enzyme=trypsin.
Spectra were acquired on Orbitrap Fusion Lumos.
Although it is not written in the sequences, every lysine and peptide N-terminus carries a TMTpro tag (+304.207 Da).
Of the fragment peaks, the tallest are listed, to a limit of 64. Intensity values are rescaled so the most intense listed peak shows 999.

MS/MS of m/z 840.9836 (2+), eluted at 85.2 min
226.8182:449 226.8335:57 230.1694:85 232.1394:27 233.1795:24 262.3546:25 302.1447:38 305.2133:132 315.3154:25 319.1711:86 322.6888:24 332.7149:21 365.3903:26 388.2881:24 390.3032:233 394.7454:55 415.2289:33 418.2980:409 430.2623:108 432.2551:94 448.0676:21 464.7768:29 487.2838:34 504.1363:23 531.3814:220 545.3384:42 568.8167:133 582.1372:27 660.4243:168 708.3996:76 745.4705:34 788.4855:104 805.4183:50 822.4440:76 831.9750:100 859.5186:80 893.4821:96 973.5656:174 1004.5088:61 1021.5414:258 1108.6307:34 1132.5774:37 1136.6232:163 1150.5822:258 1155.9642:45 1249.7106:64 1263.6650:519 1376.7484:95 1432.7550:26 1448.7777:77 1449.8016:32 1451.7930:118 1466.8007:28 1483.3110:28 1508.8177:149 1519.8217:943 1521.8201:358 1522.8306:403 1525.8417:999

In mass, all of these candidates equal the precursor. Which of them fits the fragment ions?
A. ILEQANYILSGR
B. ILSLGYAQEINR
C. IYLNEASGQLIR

Candidate A.

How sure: secure, 99%
Assignments:
ion	m/z
y2 +GR	232.1394
y3 +S	319.1711
y4 +L	432.2551
y5 +I	545.3384
y6 +Y	708.3996
y7 +N	822.4440
y8 +A	893.4821
y9 +Q	1021.5414
y10 +E	1150.5822
y11 +L	1263.6650
b1 +I	418.2980
b2 +L	531.3814
b3 +E	660.4243
b4 +Q	788.4855
b5 +A	859.5186
b6 +N	973.5656
b7 +Y	1136.6232
b8 +I	1249.7106
y3-NH3	302.1447
y4-NH3	415.2289
y7-NH3	805.4183
y9-NH3	1004.5088
y10-H2O	1132.5774
a1	390.3032
a7	1108.6307
precursor-H2O++	831.9750
cleaved tag	305.2133